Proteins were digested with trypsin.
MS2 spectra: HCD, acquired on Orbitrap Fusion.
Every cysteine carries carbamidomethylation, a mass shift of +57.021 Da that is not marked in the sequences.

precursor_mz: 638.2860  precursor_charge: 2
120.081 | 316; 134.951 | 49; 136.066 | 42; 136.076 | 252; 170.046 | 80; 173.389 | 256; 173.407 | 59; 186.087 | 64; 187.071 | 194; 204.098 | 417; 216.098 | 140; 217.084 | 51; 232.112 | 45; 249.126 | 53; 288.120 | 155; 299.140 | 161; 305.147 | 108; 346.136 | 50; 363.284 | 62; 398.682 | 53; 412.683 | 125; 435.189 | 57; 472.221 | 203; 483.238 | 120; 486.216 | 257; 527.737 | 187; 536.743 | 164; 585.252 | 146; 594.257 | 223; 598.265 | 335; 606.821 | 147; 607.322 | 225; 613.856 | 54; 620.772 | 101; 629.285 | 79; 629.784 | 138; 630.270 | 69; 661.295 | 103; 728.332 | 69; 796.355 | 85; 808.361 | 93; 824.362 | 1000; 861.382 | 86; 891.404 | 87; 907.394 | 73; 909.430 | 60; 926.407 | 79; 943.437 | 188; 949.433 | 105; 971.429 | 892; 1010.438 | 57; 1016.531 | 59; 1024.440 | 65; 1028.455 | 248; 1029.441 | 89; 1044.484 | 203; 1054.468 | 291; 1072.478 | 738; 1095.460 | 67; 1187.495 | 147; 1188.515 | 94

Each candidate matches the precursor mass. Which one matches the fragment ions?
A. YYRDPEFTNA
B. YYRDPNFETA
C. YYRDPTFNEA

(A)

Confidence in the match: 0.99
Fragment annotation:
m/z 120.081: imm F
m/z 136.076: imm Y
m/z 186.087: y2-H2O
m/z 187.071: y2-NH3
m/z 204.098: y2
m/z 216.098: TN internal
m/z 249.126: FT internal
m/z 288.120: y3-NH3
m/z 299.140: a2
m/z 305.147: y3
m/z 412.683: b6(2+)
m/z 435.189: y4-NH3
m/z 483.238: b3
m/z 486.216: b7(2+)
m/z 527.737: b8-H2O(2+)
m/z 536.743: b8(2+)
m/z 585.252: b9-NH3(2+)
m/z 598.265: b4
m/z 629.285: p-H2O(2+)
m/z 824.362: b6
m/z 943.437: a7
m/z 949.433: y8
m/z 971.429: b7
m/z 1044.484: a8
m/z 1054.468: b8-H2O
m/z 1072.478: b8